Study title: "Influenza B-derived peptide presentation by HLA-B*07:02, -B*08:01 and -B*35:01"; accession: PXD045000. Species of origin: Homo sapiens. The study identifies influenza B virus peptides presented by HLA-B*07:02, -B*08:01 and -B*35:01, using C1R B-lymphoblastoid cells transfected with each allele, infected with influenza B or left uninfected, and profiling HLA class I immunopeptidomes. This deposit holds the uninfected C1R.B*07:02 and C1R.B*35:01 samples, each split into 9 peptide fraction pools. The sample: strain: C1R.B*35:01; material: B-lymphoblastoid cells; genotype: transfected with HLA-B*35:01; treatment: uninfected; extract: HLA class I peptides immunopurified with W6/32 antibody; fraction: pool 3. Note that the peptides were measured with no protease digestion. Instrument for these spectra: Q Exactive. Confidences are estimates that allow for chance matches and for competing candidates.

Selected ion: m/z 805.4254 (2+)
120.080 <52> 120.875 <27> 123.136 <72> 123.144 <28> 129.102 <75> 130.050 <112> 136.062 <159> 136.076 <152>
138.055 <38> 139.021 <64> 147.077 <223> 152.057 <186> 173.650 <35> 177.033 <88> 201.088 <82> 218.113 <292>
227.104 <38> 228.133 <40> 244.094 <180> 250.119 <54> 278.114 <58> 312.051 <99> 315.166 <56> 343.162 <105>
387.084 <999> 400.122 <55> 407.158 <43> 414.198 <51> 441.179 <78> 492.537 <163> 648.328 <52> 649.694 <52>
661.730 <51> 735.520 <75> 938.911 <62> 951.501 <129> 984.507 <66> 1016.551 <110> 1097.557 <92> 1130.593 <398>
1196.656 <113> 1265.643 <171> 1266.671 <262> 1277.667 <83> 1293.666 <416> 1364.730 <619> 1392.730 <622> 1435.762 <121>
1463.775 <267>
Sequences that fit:
* DAGVAVLRAYNYVAQ 0.99
Modified residues: none
Mass error: +6.4 ppm
Explained intensity: 56%
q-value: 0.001
Protein: UDP-glucose:glycoprotein glucosyltransferase 1 (UGGT1, Q9NYU2)
Measured neutral mass: 1608.836 Da
Labelled peaks:
mz,ion
130.050,y1-NH3
136.076,immonium Y
147.077,y1
201.088,y2-NH3
218.113,y2
228.133,int AGV
244.094,b3
250.119,int YN-CO
278.114,int YN
315.166,a4
343.162,b4
414.198,b5
441.179,int YNY
984.507,y8
1016.551,b10
1097.557,y9
1130.593,b11
1196.656,y10
1293.666,b12
1364.730,a13
1392.730,b13
1463.775,b14